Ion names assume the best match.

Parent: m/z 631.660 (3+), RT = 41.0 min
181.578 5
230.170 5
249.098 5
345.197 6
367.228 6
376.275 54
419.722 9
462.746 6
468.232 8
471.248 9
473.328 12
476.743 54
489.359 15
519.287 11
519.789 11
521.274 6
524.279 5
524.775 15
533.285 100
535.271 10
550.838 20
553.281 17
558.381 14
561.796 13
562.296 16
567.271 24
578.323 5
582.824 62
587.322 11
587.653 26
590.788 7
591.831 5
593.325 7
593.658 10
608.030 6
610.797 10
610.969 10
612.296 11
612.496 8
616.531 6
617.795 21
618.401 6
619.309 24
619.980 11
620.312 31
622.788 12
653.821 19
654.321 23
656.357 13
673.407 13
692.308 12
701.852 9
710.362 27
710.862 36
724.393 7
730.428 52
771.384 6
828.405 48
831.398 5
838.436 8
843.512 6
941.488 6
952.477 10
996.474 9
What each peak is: 376.275 -> y1 +K(+229.16); 489.359 -> y2 +L; 656.357 -> y3 +S(+79.97); 771.384 -> y4 +D; 828.405 -> y5 +G; 941.488 -> y6 +L; 471.248 -> y6^2+; 367.228 -> b1 +(+229.16)-H; 724.393 -> b4 +TQQ; 838.436 -> b5 +N; 419.722 -> b5^2+; 952.477 -> b6 +N; 476.743 -> b6^2+; 533.285 -> b7^2+ +L; 561.796 -> b8^2+ +G; 619.309 -> b9^2+ +D; 558.381 -> y3-H3PO4; 673.407 -> y4-H3PO4; 730.428 -> y5-H3PO4; 843.512 -> y6-H3PO4; 578.323 -> b3-H2O; 468.232 -> b6-NH3^2+; 524.279 -> b7-H2O^2+; 524.775 -> b7-NH3^2+; 553.281 -> b8-NH3^2+; 610.797 -> b9-NH3^2+; 653.821 -> b10-H3PO4^2+; 710.362 -> b11-H3PO4^2+; 230.170 -> intact tag; 562.296 -> b8^2+ 13C; 654.321 -> b10-H3PO4^2+ 13C; 710.862 -> b11-H3PO4^2+ 13C
First choice: (+229.16)-HTQQNNLGDS(+79.97)LK(+229.16)
Posterior probability: 99%
Formula: C71[13C]8H132N21[15N]2O28P; Calculated mass: 1891.9559 Da; Bonds covered: 9 of 11; Source protein: Plasmodium RESA N-terminal domain-containing protein (PF3D7_1001000, Q8IK27); Location: 103-114; Taxon: Plasmodium falciparum

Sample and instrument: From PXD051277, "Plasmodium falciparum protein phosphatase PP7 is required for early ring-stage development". The sample was obtained from Plasmodium falciparum 3D7. Conditions of this sample: strain: 3D7 DiCre PP7-HA:loxP; material: schizonts (saponin-lysed parasite pellet); medium: RPMI 1640 with Albumax II in human erythrocytes; extract: SMOAC phosphopeptide enrichment, basic reversed-phase fractionation; tmt channels: vehicle (DMSO) vs rapamycin-induced PP7 disruption, 5 each; fraction: fraction 4. The sample was digested using trypsin. Data were collected with CID fragmentation on Orbitrap Eclipse.